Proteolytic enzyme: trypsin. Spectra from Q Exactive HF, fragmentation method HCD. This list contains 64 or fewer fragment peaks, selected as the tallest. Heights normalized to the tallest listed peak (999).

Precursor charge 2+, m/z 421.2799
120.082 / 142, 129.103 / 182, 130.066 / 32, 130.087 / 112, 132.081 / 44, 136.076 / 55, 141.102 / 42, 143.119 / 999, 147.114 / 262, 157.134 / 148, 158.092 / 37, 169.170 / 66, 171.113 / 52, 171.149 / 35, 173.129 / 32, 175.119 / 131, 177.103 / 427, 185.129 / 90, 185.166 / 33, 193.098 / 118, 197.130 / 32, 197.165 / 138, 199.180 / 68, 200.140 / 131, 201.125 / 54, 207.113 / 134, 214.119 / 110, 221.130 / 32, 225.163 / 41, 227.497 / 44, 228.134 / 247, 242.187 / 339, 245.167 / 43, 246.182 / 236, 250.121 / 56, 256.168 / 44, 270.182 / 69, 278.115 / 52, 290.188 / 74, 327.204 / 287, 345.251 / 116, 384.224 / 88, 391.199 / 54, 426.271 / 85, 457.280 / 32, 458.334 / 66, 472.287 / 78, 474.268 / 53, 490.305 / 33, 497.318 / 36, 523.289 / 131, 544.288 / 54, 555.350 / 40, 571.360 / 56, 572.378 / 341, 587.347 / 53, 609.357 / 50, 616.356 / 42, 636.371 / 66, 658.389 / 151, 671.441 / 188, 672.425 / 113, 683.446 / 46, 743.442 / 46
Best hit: [Carbamidomethyl]-LVNIVVK (probable)
Chemical formula: C39H72N10O10
Mass error: +2.3 ppm
Matched intensity: 47%
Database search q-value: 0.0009
Precursor neutral mass: 840.545 Da
What each peak is: 147.114 (y1) | 246.182 (y2) | 345.251 (y3) | 458.334 (y4) | 572.378 (y5) | 671.441 (y6) | 171.113 (b1) | 270.182 (b2) | 384.224 (b3) | 129.103 (y1-H2O) | 130.087 (y1-NH3) | 555.350 (y5-NH3) | 143.119 (a1) | 242.187 (a2) | 327.204 (internal VNI) | 426.271 (internal VNIV)